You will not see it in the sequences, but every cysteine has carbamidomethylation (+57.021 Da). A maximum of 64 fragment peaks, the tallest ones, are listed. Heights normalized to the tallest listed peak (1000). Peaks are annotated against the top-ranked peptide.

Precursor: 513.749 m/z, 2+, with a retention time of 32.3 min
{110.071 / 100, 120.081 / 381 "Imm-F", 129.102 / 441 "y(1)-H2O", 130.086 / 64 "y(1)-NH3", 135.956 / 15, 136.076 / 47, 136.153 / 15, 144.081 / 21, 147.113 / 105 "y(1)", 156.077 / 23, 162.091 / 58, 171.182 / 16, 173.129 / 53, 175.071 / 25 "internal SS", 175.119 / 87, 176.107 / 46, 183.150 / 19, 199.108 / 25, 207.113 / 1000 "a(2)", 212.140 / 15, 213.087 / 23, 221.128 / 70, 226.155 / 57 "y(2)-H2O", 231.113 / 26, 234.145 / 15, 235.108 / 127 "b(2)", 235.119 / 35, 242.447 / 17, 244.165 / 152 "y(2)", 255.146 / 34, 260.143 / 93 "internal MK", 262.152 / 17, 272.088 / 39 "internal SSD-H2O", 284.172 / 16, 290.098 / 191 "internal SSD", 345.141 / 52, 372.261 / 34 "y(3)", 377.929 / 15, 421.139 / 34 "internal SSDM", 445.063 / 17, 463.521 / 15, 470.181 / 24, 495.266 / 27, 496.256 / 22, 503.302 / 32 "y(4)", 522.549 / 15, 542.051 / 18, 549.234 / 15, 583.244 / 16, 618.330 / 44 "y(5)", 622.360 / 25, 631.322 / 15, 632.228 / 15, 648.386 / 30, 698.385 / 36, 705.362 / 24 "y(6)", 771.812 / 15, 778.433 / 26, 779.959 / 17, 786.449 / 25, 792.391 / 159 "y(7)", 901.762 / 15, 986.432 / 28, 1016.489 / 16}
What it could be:
  SFSSDMKPK, probability 0.99
Theoretical neutral mass: 1025.4852 Da | Bonds covered: 7 of 8 | From protein: Liver carboxylesterase 1 (CES1, P23141) | Neutral mass: 1025.483 Da

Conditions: The sample was prepared from Homo sapiens. The sample: clinical group: histologically normal; time: adult; material: liver; extract: basic reversed-phase peptide fractionation; method: basic reversed-phase fractionation, LTQ Orbitrap Elite; fraction: 04. Note that fragmentation was by HCD.